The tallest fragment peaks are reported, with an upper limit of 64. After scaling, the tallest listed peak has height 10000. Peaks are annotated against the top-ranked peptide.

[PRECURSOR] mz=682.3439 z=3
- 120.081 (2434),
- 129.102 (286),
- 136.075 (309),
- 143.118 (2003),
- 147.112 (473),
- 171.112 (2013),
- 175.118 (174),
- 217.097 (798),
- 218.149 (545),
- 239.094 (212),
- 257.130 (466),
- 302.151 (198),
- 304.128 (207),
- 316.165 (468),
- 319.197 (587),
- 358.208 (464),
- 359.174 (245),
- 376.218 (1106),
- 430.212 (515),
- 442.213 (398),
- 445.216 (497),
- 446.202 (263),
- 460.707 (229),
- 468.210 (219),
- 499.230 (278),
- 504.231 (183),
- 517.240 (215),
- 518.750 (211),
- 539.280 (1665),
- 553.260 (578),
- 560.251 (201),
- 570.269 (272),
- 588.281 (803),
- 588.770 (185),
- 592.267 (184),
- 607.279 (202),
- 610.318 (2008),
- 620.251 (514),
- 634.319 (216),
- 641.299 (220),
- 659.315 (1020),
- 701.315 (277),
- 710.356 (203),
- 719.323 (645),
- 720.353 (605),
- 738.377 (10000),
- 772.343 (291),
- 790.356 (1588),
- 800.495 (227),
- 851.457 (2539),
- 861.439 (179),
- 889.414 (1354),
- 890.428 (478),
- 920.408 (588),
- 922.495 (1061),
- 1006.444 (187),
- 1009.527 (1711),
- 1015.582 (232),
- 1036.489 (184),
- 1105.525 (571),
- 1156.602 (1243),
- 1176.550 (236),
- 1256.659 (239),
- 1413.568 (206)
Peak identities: 120.081 (imm. F) | 129.102 (y1-H2O) | 136.075 (imm. Y) | 143.118 (a2) | 147.112 (y1) | 171.112 (b2) | 218.149 (y2) | 302.151 (b3) | 319.197 (y3) | 358.208 (y4-H2O) | 359.174 (b4) | 376.218 (y4) | 430.212 (b5) | 499.230 (b6-H2O) | 517.240 (b6) | 539.280 (y5) | 570.269 (b7-H2O) | 588.281 (b7) | 610.318 (y6) | 641.299 (b8-H2O) | 659.315 (b8) | 738.377 (y8) | 772.343 (b9-H2O) | 790.356 (b9) | 851.457 (y9) | 922.495 (y10) | 1009.527 (y11) | 1036.489 (b11) | 1156.602 (y12) | 1176.550 (b13-H2O)
Proposed peptide: AVMGASAAMVFSALGAAYGTAK
Confidence in the match: firm, 99%
Also possible: none found
Formula: C90H145N23O27S2; Calculated mass: 2044.0122 Da; Precursor error: -1.1 ppm; Bonds covered: 19 of 21; Precursor neutral mass: 2044.010 Da; Order not fixed by the main ion series: A1-V2, G15-A16

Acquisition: In terms of species, the sample is from Homo sapiens. Fragmentation type: HCD.